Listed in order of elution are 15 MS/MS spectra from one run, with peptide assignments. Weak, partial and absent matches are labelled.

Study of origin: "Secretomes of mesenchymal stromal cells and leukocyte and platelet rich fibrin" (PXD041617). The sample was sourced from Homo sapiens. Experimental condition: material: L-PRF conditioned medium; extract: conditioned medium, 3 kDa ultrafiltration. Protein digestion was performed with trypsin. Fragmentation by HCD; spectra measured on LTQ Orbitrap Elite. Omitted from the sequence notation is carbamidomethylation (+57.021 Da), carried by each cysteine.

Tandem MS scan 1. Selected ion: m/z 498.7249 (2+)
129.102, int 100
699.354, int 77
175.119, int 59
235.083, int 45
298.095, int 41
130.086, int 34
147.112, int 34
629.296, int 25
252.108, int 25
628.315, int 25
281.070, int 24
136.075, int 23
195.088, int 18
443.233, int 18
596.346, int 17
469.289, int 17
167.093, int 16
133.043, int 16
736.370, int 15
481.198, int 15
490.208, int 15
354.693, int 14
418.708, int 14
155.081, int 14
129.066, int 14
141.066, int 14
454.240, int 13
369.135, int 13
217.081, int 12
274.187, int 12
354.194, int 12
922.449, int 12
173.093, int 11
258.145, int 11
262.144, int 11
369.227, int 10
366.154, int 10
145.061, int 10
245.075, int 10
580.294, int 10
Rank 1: CHAANPNGR, very likely, 85%; alternatively another sequence or form, long shot, 15%
Backbone bonds with an ion: 5 of 8
Peaks accounted for:
175.12  y1
443.23  y4
628.32  y6
699.35  y7
418.71  y8²⁺
298.10  b2
369.14  b3
133.04  a1
490.21  p-NH3²⁺

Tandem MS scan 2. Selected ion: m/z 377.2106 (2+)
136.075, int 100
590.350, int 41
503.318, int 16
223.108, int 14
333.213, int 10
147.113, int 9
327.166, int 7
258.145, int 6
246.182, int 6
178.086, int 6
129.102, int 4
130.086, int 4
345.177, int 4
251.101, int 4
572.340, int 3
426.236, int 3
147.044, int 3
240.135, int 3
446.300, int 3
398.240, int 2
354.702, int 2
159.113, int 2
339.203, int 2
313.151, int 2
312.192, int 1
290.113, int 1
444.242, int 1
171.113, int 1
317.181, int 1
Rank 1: YGSLSVK, very likely, 85%; alternatively YSGLSVK, long shot, 10%
The order of two neighbouring residues is in doubt.
Backbone bonds with an ion: 5 of 6
Peaks accounted for (top candidate):
147.11  y1
246.18  y2
333.21  y3
446.30  y4
590.35  y6
129.10  y1-H2O
130.09  y1-NH3
572.34  y6-H2O
290.11  b3-H2O
240.14  internal GSL-H2O
258.15  internal GSL
345.18  internal GSLS
136.08  Y immonium

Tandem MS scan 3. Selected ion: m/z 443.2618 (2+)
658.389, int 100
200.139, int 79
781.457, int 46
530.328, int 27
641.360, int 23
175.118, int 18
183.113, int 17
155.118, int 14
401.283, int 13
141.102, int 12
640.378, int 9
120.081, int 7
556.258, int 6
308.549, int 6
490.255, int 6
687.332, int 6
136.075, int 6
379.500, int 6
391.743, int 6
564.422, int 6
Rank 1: NIQELLR, toss-up, 45%; alternatively NIQELIR, toss-up, 45%
Leucine and isoleucine cannot be told apart here.
Peaks accounted for (top candidate):
175.12  y1
401.28  y3
530.33  y4
658.39  y5
640.38  y5-H2O
641.36  y5-NH3
200.14  a2

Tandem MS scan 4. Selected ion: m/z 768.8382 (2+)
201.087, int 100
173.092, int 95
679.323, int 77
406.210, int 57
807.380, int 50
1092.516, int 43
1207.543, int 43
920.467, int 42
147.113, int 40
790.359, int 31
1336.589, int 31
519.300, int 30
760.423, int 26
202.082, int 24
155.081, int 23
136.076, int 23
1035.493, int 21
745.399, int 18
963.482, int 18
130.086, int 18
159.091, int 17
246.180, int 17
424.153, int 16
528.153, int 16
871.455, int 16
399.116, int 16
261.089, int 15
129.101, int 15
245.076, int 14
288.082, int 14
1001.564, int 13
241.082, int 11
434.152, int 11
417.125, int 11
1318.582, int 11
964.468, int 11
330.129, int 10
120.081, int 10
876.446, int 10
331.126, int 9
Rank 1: SNEDQSMGNWQIK, very likely, 85%; alternatively another sequence or form, long shot, 15%
Backbone bonds with an ion: 6 of 12
Peaks accounted for:
147.11  y1
745.40  y6
876.45  y7
963.48  y8
202.08  b2
331.13  b3
129.10  y1-H2O
130.09  y1-NH3
1318.58  y11-NH3
159.09  W immonium

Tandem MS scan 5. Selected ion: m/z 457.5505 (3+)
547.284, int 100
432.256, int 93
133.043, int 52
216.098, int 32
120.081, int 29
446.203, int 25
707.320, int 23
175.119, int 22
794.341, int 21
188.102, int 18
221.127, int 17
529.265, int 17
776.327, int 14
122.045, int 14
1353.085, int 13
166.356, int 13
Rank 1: NTFTLSCDGSLR, near certain, 99%
Backbone bonds with an ion: 6 of 11
Peaks accounted for:
175.12  y1
432.26  y4
547.28  y5
707.32  y6
794.34  y7
216.10  b2
446.20  b4-H2O
188.10  a2
120.08  F immonium
133.04  C(cam) immonium

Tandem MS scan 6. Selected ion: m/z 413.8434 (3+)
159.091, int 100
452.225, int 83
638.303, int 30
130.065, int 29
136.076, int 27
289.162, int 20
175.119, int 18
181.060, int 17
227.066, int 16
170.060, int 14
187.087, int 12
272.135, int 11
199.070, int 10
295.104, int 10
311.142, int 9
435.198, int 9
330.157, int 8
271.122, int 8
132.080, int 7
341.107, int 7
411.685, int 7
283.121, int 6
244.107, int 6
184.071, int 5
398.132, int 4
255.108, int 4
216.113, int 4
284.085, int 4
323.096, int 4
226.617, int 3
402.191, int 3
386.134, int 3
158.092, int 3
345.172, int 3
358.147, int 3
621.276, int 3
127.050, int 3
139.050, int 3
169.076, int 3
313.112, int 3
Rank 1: EDGGGWWYNR, very likely, 90%
Backbone bonds with an ion: 4 of 9
Peaks accounted for:
175.12  y1
289.16  y2
452.23  y3
226.62  y3²⁺
638.30  y4
158.09  y1-NH3
272.14  y2-NH3
435.20  y3-NH3
621.28  y4-NH3
311.14  y4-NH3²⁺
227.07  b2-H2O
284.09  b3-H2O
341.11  b4-H2O
398.13  b5-H2O
216.11  internal GW-CO
244.11  internal GW
136.08  Y immonium
159.09  W immonium

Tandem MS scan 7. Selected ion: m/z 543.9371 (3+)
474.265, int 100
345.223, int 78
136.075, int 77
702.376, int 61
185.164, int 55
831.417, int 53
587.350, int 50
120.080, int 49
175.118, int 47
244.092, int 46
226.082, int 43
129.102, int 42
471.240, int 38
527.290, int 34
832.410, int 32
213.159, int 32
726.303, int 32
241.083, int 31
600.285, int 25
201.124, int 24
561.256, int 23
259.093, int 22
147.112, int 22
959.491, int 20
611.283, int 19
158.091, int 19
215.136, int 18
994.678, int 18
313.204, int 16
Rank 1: IVEEEAQEDLEGLR, near certain, 99%
Backbone bonds with an ion: 9 of 13
Peaks accounted for:
175.12  y1
345.22  y3
474.27  y4
587.35  y5
702.38  y6
831.42  y7
213.16  b2
471.24  b4
600.29  b5
158.09  y1-NH3
185.16  a2
241.08  internal EE-H2O
259.09  internal EE

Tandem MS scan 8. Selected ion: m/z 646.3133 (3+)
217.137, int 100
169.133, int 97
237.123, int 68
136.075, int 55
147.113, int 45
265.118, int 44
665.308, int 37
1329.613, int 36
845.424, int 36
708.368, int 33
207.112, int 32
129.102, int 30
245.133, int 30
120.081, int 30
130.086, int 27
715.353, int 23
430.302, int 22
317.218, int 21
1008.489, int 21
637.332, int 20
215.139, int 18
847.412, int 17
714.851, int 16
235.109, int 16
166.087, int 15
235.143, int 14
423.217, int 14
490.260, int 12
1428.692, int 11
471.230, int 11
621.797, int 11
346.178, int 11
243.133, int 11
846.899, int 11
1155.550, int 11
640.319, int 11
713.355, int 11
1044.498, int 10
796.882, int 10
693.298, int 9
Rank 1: no peptide assigned

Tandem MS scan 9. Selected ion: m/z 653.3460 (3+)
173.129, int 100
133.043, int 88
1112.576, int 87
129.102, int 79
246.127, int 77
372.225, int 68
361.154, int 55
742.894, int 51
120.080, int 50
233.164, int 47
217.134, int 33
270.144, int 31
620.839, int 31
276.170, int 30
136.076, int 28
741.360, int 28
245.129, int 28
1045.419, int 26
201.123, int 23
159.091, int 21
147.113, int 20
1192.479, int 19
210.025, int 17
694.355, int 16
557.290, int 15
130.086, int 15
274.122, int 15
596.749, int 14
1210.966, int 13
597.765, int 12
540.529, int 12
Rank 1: SLCIPFKPLCELQPGAK, very likely, 90%
Backbone bonds with an ion: 7 of 16
Peaks accounted for:
147.11  y1
372.23  y4
1112.58  y10
620.84  y11²⁺
742.89  y13²⁺
201.12  b2
361.15  b3
129.10  y1-H2O
130.09  y1-NH3
173.13  a2
217.13  internal PF-CO
245.13  internal PF
246.13  internal LC-CO
274.12  internal LC
276.17  internal FK
741.36  internal PLCELQ
120.08  F immonium
133.04  C(cam) immonium

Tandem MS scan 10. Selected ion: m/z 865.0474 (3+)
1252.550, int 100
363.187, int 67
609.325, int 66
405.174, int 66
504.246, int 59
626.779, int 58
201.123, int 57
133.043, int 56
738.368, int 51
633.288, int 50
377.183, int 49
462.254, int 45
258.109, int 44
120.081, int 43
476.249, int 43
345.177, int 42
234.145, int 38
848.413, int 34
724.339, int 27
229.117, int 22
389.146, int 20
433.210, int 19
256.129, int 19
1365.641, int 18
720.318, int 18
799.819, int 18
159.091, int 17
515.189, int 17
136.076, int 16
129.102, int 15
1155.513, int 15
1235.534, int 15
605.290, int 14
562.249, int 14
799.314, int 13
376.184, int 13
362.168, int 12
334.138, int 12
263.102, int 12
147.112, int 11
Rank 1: DLCGCYSVSSVLPGCAEPWNHGK, very likely, 90%
Backbone bonds with an ion: 7 of 22
Peaks accounted for:
147.11  y1
738.37  y6
1155.51  y10
1252.55  y11
626.78  y11²⁺
1365.64  y12
229.12  b2
389.15  b3
129.10  y1-H2O
1235.53  y11-NH3
724.34  y13-NH3²⁺
201.12  a2
515.19  internal PGCAE
133.04  C(cam) immonium
136.08  Y immonium
159.09  W immonium

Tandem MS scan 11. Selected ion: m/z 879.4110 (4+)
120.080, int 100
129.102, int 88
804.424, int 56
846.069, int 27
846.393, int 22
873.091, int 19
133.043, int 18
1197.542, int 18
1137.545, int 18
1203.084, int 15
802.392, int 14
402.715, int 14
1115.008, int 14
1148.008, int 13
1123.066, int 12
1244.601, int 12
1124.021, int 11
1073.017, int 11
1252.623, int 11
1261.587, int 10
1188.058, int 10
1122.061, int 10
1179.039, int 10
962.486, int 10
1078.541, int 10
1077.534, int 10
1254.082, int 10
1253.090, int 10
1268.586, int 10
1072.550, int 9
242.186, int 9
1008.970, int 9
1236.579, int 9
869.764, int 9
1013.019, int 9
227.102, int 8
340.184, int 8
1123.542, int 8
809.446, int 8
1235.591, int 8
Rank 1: GVFSGLRNMNCIEMGGNPLENSGFEPGAFDGLK, toss-up, 60%; alternatively another sequence or form, toss-up, 40%
Peaks accounted for:
804.42  y8
402.72  y8²⁺
1137.55  y11
962.49  b9
242.19  y2-H2O
129.10  a2
227.10  internal EP
340.18  internal PLE
120.08  F immonium
133.04  C(cam) immonium

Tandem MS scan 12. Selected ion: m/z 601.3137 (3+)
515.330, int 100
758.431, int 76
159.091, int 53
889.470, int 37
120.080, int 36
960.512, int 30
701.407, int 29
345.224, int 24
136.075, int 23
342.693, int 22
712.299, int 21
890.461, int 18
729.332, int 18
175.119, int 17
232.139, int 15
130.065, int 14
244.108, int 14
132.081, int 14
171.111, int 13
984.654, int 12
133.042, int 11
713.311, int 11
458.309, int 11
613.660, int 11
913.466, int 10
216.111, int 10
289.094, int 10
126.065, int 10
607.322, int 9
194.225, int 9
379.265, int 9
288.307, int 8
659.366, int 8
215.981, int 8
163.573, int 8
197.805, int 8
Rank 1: LGNGVQCLAMGWGLLGR, near certain, 99%
Backbone bonds with an ion: 11 of 16
Peaks accounted for:
175.12  y1
232.14  y2
345.22  y3
458.31  y4
515.33  y5
701.41  y6
758.43  y7
889.47  y8
960.51  y9
171.11  b2
729.33  b7
913.47  b9
342.69  y6-NH3²⁺
712.30  b7-NH3
216.11  internal GW-CO
244.11  internal GW
289.09  internal QC
133.04  C(cam) immonium
159.09  W immonium

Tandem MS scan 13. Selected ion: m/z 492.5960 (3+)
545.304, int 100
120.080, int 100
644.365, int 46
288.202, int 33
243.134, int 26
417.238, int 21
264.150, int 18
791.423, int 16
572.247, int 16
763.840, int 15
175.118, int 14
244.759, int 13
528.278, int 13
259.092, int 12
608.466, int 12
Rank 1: EEIIEAFVQELR, near certain, 99%
Backbone bonds with an ion: 6 of 11
Peaks accounted for:
175.12  y1
288.20  y2
417.24  y3
545.30  y4
644.37  y5
259.09  b2
528.28  y4-NH3
264.15  y4-H2O²⁺
243.13  internal EI
120.08  F immonium

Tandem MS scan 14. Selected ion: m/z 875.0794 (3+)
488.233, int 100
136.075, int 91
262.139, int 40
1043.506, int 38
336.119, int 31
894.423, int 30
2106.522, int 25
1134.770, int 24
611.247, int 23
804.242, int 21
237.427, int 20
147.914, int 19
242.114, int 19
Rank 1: YGDPGSLFGFSLAMHWQLQPEDK, toss-up, 60%; alternatively another sequence or form, toss-up, 40%
Peaks accounted for:
262.14  y2
488.23  y4
1043.51  y8
336.12  b3
242.11  internal PGS
136.08  Y immonium

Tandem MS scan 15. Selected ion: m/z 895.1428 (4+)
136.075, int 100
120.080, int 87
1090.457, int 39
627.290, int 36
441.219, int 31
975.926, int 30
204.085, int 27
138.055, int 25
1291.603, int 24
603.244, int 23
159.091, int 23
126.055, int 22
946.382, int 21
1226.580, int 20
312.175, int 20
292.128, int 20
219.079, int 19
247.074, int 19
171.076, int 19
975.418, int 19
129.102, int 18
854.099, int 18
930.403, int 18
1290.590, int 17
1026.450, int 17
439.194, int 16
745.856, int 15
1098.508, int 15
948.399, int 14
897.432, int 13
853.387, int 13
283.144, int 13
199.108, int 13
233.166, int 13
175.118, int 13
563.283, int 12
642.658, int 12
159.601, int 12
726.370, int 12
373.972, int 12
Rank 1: DMENLEDVFYQMIDESQSLSLCGM(ox)VWEHR, very likely, 90%
Backbone bonds with an ion: 13 of 28
Peaks accounted for:
175.12  y1
312.18  y2
441.22  y3
627.29  y4
726.37  y5
1090.46  y8
1290.59  y10
745.86  y12²⁺
853.39  y14²⁺
975.42  y16²⁺
247.07  b2
603.24  b5
946.38  b8
1026.45  y8-CH4SO
219.08  a2
292.13  internal YQ
439.19  internal FYQ
120.08  F immonium
136.08  Y immonium
159.09  W immonium
975.93  y16²⁺ M+1
1291.60  y10 M+1